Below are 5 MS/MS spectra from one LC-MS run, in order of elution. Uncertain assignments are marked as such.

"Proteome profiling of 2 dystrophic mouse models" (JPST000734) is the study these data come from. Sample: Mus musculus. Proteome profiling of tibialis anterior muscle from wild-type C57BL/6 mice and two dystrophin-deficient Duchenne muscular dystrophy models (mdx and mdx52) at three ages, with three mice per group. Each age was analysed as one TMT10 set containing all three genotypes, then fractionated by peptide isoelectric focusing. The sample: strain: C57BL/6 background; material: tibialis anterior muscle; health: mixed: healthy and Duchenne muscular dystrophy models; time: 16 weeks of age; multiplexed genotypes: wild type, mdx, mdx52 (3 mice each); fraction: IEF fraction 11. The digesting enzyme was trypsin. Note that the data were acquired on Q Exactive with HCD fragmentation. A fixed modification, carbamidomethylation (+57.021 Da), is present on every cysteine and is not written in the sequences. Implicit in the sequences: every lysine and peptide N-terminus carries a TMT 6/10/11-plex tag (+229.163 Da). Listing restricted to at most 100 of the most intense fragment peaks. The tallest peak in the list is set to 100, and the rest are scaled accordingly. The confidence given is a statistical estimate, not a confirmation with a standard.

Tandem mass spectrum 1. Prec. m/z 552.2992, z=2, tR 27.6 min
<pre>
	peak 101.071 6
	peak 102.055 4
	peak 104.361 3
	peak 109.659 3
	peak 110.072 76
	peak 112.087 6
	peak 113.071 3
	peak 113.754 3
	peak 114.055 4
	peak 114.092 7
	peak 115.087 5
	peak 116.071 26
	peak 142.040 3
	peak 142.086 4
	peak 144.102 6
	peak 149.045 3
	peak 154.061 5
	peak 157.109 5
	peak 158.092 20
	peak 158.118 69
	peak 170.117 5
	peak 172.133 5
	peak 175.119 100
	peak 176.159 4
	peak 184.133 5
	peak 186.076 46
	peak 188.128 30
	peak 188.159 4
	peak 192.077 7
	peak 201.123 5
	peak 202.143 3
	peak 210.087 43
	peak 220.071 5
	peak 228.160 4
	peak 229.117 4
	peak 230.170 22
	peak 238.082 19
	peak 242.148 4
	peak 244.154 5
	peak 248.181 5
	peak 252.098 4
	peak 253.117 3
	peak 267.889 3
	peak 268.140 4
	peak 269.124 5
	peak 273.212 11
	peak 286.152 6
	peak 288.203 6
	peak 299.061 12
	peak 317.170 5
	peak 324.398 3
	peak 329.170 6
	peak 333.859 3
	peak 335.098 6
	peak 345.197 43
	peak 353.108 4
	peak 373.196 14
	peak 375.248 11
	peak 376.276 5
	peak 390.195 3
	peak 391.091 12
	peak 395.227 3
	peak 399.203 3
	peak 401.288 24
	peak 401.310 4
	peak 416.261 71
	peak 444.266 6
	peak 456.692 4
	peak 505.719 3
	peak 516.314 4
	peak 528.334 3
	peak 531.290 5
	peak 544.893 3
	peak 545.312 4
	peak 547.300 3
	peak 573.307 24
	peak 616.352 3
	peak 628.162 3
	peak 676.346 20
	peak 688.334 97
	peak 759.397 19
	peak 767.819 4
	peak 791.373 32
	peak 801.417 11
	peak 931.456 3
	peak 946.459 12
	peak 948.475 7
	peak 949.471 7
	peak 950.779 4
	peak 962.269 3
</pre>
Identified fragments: 101.071 [imm(Q)], 102.055 [imm(E)], 112.087 [imm(R-NH3)], 157.109 [y1-H2O], 158.092 [y1-NH3], 175.119 [y1], 230.170 [cleaved tag], 286.152 [y2-NH3], 345.197 [b1], 416.261 [y3], 444.266 [b2], 531.290 [y4], 545.312 [a3], 573.307 [b3], 688.334 [b4], 759.397 [y6], 801.417 [b5]
Putative IDs:
#1 DVEDLQR, probability 75%
#2 anything else, probability 25%

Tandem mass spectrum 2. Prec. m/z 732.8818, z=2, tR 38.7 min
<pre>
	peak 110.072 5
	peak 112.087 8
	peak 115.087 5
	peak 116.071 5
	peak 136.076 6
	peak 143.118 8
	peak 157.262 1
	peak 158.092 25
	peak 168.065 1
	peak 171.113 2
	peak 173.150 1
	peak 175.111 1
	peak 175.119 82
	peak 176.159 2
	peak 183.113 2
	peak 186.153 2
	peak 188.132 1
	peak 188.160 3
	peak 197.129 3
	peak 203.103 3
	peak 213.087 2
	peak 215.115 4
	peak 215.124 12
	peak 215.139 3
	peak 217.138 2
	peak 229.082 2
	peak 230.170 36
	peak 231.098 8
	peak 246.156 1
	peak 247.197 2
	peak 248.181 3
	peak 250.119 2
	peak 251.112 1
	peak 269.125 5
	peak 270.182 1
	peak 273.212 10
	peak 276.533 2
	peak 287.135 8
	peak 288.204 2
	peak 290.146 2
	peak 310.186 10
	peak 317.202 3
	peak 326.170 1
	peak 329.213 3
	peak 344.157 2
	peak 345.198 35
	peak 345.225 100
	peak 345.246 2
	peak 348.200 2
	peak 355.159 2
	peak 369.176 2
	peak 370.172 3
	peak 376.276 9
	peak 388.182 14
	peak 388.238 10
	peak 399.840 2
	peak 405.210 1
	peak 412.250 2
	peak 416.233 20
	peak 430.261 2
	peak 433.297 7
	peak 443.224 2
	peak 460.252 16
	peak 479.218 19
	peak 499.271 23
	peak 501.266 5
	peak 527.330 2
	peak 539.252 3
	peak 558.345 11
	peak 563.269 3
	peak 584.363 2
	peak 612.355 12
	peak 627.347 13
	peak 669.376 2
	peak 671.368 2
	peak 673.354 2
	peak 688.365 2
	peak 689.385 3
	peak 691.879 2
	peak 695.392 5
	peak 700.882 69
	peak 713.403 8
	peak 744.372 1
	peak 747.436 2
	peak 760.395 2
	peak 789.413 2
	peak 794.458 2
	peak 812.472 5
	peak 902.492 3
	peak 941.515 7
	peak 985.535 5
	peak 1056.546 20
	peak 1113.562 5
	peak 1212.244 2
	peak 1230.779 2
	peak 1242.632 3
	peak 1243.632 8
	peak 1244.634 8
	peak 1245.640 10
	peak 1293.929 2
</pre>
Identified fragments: 112.087 [imm(R-NH3)], 158.092 [y1-NH3], 175.119 [y1], 230.170 [cleaved tag], 288.204 [y2], 317.202 [a1], 345.198 [b1], 345.225 [y3], 388.238 [a2], 416.233 [b2], 443.224 [y4-NH3], 460.252 [y4], 499.271 [b3-CH4SO], 563.269 [b3], 612.355 [b4-CH4SO], 688.365 [y6], 700.882 [parent-CH4SO²⁺], 713.403 [b5-CH4SO], 789.413 [y7], 812.472 [b6-CH4SO], 902.492 [y8], 941.515 [b7-CH4SO], 985.535 [y9-CH4SO], 1056.546 [b8-CH4SO], 1113.562 [b9-CH4SO]
Putative IDs:
#1 DAM(ox)ITVEDGIR, probability 99%
Mods: oxidation on M3
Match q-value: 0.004
Protein match: Epidermal growth factor receptor kinase substrate 8 (Eps8, Q08509)
Residues: 79-89
Order not fixed by the main ion series: V6-E7

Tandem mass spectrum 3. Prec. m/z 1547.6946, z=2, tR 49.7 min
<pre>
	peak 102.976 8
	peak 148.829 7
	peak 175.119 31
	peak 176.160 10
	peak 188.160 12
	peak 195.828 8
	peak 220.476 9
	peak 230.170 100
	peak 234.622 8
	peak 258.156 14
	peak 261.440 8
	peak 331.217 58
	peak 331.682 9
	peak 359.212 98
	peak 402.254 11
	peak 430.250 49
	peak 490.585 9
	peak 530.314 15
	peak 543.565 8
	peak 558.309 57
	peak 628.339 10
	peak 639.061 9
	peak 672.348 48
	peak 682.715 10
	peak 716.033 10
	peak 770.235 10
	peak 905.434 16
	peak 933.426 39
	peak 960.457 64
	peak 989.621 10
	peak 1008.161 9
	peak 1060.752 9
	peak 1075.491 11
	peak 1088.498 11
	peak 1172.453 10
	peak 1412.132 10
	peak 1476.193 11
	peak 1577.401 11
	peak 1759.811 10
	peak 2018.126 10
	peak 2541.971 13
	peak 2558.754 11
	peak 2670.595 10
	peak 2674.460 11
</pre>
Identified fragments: 175.119 [y1], 230.170 [cleaved tag], 331.217 [a1], 359.212 [b1], 402.254 [a2], 430.250 [b2], 530.314 [a3], 558.309 [b3], 672.348 [b4], 905.434 [a6], 933.426 [b6], 960.457 [y8-CH4SO]
Putative IDs:
#1 EAQNTCAM(ox)LTTFNEVDM(ox)SNIQEMR, probability 45%
#2 EAQNTCAM(ox)LTTFNEVDMSNIQEM(ox)R, probability 30%
#3 EAQNTCAMLTTFNEVDM(ox)SNIQEM(ox)R, probability 15%
Localization is not certain.
Protein match: Dihydrolipoyllysine-residue succinyltransferase component of 2-oxoglutarate dehydrogenase complex, mitochondrial (Dlst, Q9D2G2)
Residues: 241-264

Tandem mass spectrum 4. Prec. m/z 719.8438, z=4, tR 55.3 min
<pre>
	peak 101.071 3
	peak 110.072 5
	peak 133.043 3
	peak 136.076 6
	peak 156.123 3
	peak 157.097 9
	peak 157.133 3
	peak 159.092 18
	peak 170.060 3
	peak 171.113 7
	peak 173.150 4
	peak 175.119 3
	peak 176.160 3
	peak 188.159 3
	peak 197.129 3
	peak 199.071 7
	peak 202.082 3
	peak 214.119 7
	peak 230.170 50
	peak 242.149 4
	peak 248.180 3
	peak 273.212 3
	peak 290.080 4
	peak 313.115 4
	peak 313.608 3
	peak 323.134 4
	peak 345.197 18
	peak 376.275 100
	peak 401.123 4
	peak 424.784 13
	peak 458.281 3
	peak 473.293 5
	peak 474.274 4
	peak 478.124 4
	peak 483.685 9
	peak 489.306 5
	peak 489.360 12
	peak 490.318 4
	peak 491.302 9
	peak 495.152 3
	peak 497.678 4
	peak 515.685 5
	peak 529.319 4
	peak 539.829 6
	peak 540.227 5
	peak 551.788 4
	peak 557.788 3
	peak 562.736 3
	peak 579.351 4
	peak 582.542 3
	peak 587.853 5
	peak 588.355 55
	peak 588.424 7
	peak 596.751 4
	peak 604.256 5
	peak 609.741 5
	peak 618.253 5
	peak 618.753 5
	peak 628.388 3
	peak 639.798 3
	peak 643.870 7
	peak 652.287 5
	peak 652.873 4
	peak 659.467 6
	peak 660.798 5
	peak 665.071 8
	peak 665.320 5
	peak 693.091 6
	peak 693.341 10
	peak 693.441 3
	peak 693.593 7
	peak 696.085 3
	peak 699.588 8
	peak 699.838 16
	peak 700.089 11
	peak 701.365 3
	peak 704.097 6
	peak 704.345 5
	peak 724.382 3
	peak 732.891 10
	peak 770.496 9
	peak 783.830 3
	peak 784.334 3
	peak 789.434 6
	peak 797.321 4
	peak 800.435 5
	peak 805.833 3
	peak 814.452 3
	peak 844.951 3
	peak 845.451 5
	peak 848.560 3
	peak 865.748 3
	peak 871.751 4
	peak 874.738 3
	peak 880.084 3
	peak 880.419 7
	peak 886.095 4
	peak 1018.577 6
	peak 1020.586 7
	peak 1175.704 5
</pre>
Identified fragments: nothing assigned
Putative IDs: unidentified

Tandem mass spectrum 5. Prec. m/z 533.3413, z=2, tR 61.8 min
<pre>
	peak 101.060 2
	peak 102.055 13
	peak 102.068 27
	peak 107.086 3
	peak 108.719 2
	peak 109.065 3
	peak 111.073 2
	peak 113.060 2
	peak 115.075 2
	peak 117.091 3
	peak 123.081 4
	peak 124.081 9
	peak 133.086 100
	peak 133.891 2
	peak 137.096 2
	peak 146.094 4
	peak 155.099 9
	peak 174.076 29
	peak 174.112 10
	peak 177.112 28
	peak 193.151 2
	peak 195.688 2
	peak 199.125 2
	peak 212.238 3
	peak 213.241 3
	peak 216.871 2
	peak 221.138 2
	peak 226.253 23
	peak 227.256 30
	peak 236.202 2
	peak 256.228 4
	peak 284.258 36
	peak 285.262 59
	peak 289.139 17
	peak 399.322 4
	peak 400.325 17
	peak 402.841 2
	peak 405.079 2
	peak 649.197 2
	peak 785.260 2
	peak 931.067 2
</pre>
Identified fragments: nothing assigned
Putative IDs: no confident match